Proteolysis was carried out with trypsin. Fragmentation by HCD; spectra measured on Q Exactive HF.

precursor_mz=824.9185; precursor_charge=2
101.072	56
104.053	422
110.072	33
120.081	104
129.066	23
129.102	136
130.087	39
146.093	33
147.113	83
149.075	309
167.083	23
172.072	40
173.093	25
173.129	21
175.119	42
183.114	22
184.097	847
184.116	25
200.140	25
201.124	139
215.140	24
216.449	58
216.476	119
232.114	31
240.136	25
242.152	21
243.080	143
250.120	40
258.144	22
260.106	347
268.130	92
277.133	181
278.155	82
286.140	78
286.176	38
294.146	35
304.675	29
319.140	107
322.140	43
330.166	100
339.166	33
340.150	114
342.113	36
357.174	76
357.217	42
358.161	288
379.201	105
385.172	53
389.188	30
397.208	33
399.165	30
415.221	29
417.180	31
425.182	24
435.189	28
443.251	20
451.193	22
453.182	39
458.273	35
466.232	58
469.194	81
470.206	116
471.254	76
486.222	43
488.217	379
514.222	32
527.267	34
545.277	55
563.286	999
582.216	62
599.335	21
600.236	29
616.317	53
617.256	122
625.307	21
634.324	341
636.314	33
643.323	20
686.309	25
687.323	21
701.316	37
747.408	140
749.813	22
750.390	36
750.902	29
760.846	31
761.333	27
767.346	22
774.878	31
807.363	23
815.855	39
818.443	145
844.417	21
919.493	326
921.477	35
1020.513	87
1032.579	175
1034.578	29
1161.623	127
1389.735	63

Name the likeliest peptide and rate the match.
MQK(+100.02)EITALAPSTMK (99%)

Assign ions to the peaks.
immonium Q = 101.07; immonium M = 104.05; y1-H2O+ = 129.10; y1-NH3+ = 130.09; y1+ = 147.11; internal TA = 173.09; internal IT = 215.14; a2+ = 232.11; b2-NH3+ = 243.08; b2+ = 260.11; internal PST-H2O = 268.13; y2+ = 278.16; internal PST = 286.14; internal ITA = 286.18; internal K(+100.02)E-CO = 330.17; internal K(+100.02)E-H2O = 340.15; internal K(+100.02)E = 358.16; y3+ = 379.20; internal EITA = 415.22; internal PSTM = 417.18; y4+ = 466.23; b3-H2O+ = 470.21; internal QK(+100.02)E = 486.22; b3+ = 488.22; y5-H2O+ = 545.28; y5+ = 563.29; b4-NH3+ = 600.24; y6-H2O+ = 616.32; b4+ = 617.26; y6+ = 634.32; y7+ = 747.41; y13-H2O++ = 750.39; y8+ = 818.44; y9+ = 919.49; y10+ = 1032.58; y11+ = 1161.62; y12+ = 1389.74

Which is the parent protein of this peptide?
Actin, cytoplasmic 2 (Actg1, P63260), residues 313 to 326 (shared; other genes: 5).

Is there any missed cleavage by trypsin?
None.

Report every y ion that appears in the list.
y1, y2, y3, y4, y5, y6, y7, y8, y9, y10, y11 and y12.

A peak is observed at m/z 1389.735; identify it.
The m/z 1389.735 peak is y12+, meaning the last 12 residues (KEITALAPSTMK), charge 1+.